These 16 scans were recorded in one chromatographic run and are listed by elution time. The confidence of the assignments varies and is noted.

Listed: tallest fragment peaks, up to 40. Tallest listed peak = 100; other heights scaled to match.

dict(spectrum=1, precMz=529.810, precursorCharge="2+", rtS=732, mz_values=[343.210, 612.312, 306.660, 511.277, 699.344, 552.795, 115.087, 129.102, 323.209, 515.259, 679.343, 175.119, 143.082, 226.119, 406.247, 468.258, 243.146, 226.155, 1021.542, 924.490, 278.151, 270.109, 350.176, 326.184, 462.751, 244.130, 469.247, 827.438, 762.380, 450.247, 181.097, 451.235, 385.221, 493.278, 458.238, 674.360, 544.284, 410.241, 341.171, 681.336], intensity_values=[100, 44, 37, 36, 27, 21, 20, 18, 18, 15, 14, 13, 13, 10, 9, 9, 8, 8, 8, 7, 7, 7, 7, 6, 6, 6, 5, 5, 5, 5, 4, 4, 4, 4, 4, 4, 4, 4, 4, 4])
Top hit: KNPGFAAVVR [favoured, 65%]
Fragment matches:
175.119,y1
243.146,b2
544.284,b5
226.119,b2-NH3

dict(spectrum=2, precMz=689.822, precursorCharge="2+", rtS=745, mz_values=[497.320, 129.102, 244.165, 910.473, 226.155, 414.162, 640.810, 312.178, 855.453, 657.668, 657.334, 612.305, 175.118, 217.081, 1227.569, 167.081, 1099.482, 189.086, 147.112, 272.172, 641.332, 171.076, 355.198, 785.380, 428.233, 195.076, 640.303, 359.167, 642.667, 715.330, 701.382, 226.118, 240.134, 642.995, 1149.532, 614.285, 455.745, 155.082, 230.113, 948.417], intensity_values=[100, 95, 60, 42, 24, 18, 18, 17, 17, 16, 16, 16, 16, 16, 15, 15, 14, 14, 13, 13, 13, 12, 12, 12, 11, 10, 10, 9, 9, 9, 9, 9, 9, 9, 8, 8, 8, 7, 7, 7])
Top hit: no peptide assigned

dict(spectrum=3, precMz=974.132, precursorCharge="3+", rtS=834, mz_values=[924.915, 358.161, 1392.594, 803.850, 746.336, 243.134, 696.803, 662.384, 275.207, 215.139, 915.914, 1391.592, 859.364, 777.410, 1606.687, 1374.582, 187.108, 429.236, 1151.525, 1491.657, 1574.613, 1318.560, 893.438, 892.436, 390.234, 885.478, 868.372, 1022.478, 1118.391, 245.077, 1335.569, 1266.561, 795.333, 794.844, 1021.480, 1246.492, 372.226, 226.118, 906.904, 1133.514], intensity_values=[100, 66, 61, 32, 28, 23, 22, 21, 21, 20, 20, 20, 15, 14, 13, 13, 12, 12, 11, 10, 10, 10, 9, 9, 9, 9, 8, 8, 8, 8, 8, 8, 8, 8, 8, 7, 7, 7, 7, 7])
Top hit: unknown

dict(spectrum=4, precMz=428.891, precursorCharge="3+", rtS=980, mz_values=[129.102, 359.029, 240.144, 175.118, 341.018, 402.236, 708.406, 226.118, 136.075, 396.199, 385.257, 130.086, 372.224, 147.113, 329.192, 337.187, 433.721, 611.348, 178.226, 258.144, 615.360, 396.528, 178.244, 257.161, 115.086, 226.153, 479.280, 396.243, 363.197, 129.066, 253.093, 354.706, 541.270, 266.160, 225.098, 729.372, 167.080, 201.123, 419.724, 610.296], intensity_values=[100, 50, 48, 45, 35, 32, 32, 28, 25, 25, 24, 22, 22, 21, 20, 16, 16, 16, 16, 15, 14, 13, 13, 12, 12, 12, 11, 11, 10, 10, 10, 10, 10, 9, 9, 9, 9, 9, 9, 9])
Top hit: RPRS(+79.97)PPEPLR [favoured, 75%]
Fragment matches:
175.118,y1
385.257,y3
611.348,y5
708.406,y6
354.706,y6^2+
479.280,b4-H3PO4
240.144,b4-H3PO4^2+

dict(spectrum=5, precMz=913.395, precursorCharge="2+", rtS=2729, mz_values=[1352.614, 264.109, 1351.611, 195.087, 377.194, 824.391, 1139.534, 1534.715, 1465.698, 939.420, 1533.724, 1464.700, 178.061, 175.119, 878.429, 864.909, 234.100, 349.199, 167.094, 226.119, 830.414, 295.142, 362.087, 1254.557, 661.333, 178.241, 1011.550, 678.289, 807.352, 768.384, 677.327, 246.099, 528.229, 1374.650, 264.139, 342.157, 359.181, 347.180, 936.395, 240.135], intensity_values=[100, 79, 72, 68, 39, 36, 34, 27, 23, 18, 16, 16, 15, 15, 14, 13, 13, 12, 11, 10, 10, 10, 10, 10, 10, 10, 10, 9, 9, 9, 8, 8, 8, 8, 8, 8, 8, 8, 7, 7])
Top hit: GHS(+79.97)LSGQDTEGKPM(+15.99)SAK [uncertain, 60%]
Fragment matches:
1351.611,y13
1464.700,y14
195.087,b2
362.087,b3
1533.724,y15-H3PO4
807.352,y15-H2O^2+
264.109,b3-H3PO4
377.194,b4-H3PO4
167.094,a2
1352.614,y13 iso1
1465.698,y14 iso1
1534.715,y15-H3PO4 iso1

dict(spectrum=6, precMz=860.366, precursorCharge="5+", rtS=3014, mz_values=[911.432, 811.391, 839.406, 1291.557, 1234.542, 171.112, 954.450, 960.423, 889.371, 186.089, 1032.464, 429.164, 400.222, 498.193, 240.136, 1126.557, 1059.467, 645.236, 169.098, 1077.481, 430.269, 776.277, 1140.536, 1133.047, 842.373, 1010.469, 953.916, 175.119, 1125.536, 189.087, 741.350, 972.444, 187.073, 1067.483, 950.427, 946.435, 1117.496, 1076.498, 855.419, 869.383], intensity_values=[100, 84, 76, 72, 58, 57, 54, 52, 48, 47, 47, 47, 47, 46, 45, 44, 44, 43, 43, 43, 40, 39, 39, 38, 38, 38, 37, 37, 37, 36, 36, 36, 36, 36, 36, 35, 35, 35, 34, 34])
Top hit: no reliable match

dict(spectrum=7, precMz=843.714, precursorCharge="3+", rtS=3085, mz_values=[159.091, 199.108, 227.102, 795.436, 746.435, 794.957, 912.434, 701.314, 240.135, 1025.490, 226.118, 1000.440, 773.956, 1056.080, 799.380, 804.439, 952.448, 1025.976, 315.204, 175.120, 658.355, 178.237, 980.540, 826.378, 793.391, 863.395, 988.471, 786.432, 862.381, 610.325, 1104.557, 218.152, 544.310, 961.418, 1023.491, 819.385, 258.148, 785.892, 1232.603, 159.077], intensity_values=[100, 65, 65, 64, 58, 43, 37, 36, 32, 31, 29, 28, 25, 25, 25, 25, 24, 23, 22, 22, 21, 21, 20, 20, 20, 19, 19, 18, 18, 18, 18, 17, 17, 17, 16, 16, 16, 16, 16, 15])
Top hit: no peptide assigned

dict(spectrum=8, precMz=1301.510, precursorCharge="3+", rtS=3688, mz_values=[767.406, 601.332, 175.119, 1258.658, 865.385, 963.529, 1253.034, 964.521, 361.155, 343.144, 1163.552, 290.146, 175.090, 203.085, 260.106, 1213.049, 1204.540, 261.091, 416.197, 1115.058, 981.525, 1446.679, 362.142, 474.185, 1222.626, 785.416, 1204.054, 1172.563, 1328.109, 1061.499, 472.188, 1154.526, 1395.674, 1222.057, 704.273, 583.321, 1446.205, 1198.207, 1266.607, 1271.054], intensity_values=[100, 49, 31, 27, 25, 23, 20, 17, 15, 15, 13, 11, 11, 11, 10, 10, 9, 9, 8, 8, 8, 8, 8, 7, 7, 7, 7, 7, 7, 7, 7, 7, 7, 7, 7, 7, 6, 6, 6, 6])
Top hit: no confident match

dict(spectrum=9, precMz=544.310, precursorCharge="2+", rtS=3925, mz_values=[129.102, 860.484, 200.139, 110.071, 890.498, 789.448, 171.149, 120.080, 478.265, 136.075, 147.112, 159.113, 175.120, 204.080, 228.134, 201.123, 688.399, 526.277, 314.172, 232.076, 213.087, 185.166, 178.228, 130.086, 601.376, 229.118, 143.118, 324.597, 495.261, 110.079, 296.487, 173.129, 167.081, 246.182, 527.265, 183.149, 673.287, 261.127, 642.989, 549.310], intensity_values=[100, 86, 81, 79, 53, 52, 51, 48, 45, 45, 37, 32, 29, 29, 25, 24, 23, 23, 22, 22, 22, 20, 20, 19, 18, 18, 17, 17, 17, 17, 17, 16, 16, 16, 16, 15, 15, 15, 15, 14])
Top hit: NLATSLAELR [probable, 90%]
Fragment matches:
175.120,y1
688.399,y6
789.448,y7
860.484,y8
228.134,b2
200.139,a2
314.172,int. LAE

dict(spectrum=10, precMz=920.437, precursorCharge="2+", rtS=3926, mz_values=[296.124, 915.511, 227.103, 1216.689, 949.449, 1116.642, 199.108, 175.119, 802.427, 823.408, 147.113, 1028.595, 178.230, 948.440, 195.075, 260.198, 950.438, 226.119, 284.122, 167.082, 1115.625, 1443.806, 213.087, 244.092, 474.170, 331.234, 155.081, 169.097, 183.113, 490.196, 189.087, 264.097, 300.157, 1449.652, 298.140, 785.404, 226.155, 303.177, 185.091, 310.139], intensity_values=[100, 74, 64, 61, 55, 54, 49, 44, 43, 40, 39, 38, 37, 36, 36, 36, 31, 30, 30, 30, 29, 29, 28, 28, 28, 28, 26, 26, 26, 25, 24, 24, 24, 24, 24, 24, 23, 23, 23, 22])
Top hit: ETS(+79.97)PETSLIQDEVALK [favoured, 70%]; alternatively ET(+79.97)SPETSLIQDEVALK [outside chance, 25%]
Fragment matches for the first candidate:
147.113,y1
260.198,y2
331.234,y3
802.427,y7
915.511,y8
1028.595,y9
1115.625,y10
1216.689,y11
785.404,y7-NH3
213.087,b2-H2O
300.157,int. EVA

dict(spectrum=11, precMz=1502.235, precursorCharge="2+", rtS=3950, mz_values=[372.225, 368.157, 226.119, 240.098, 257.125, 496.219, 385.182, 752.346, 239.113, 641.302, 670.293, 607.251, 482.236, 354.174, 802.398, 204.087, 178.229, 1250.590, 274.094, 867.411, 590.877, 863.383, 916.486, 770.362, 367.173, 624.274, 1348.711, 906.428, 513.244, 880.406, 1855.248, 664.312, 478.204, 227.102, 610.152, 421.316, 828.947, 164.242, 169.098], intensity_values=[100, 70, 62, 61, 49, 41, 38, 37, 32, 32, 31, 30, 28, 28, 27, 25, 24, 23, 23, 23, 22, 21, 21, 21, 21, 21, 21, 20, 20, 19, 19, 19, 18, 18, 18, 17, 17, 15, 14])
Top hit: no peptide assigned

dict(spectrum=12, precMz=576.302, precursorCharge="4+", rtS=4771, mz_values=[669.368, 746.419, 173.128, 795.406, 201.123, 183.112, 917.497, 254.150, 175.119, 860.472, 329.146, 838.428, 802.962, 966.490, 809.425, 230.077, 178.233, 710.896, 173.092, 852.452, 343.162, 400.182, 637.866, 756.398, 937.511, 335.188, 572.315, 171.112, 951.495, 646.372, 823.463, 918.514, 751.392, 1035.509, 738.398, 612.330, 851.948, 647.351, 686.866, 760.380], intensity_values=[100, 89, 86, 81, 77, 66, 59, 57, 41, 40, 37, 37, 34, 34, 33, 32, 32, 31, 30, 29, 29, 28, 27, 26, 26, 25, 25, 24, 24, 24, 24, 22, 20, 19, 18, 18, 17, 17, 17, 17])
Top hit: VTAVNDIAEQLLKAS(+79.97)PPGKDR [secure, 99%]
Fragment matches:
175.119,y1
572.315,y5
669.368,y6
335.188,y6^2+
795.406,y14^2+
851.948,y15^2+
966.490,y17^2+
201.123,b2
809.425,y8-H3PO4
646.372,y12-H3PO4^2+
710.896,y13-H3PO4^2+
746.419,y14-H3PO4^2+
802.962,y15-H3PO4^2+
860.472,y16-H3PO4^2+
917.497,y17-H3PO4^2+
183.112,b2-H2O
254.150,b3-H2O
173.128,a2
171.112,int. AV
173.092,int. TA
230.077,int. ND
329.146,int. VND
343.162,int. NDI
400.182,int. AVND
852.452,y15^2+ iso1

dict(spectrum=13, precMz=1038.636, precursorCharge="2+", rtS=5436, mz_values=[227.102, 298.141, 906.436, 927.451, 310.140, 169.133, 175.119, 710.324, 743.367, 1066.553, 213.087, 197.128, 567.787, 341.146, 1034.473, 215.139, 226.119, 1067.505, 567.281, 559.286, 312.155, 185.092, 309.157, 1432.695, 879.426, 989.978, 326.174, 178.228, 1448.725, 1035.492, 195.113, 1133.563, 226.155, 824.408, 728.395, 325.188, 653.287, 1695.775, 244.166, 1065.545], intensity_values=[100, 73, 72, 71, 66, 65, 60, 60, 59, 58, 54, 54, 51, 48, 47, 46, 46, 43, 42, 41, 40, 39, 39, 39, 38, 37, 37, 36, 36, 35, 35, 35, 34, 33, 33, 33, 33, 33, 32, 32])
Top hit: unidentified

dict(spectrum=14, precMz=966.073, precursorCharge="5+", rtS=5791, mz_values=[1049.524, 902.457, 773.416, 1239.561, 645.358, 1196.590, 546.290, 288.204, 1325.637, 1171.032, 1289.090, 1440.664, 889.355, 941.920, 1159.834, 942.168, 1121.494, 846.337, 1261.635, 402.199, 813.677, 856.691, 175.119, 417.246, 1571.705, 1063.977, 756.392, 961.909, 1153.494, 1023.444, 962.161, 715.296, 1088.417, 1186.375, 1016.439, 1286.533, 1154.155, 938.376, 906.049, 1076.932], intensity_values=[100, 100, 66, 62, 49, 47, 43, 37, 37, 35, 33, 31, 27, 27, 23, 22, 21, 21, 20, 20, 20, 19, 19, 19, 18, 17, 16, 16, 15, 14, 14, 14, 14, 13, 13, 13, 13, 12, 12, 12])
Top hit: no peptide assigned

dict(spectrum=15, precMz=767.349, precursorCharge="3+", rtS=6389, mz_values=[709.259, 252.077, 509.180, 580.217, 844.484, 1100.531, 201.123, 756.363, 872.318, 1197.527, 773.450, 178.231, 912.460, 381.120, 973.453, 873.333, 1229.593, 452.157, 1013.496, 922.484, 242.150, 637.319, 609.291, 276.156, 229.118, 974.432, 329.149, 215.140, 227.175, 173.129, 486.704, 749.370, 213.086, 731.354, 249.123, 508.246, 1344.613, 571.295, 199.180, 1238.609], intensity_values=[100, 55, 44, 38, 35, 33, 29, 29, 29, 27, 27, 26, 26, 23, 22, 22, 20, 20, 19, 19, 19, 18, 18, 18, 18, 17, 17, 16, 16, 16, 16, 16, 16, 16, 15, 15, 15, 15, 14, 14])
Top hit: no peptide assigned

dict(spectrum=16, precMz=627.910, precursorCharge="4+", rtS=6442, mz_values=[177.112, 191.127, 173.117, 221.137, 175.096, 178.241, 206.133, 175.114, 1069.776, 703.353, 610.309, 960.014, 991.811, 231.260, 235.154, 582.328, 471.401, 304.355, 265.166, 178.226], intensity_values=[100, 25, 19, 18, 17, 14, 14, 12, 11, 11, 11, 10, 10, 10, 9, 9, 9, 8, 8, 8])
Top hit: no peptide assigned

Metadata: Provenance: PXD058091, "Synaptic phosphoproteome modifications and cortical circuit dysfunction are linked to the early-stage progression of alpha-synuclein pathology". Source organism: Mus musculus. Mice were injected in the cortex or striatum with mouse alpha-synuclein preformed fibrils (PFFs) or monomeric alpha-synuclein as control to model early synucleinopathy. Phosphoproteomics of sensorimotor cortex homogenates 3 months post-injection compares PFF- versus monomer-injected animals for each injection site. Sample details: strain: C57; material: sensorimotor cortex homogenate; treatment: monomeric alpha-synuclein (control); time: 3 months post-injection; extract: phosphopeptide enrichment (PolyMAC). The proteins were cleaved with trypsin. Precursors were fragmented using HCD; instrument: Orbitrap Fusion Lumos.